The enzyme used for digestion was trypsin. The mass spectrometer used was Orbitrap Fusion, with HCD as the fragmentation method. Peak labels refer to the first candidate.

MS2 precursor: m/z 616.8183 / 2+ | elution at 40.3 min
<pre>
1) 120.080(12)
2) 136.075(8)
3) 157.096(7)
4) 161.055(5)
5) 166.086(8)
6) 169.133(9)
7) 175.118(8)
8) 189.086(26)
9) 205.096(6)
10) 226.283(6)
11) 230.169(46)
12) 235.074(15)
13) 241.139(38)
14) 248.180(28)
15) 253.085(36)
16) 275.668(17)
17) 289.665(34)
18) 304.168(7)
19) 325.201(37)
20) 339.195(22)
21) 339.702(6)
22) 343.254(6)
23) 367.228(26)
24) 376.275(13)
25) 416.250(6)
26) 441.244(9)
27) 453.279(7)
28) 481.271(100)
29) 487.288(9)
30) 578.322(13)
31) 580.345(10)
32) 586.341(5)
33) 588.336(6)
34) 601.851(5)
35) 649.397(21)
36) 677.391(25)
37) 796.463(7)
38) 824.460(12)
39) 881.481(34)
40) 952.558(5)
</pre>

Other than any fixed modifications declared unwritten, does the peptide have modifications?
Yes, the peptide is modified: a TMT 6/10/11-plex tag on the N-terminus and oxidation on M8.

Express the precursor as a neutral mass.
(m/z − 1.00728) × 2 = 1231.622 Da.

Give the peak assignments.
253.085: y2
367.228: b1
481.271: b2
578.322: b3
677.391: b4
339.195: b4++
824.460: b5
881.481: b6
441.244: b6++
189.086: y2-CH4SO
235.074: y2-H2O
453.279: a2
649.397: a4
796.463: a5
157.096: int. GV
205.096: int. FG
120.080: imm. F
230.169: tag ion

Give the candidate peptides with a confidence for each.
(+229.16)-HNPVFGVM(+15.99)S (confidence 99%)

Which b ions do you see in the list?
b1, b2, b3, b4, b5 and b6.

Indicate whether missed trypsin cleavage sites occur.
There are none.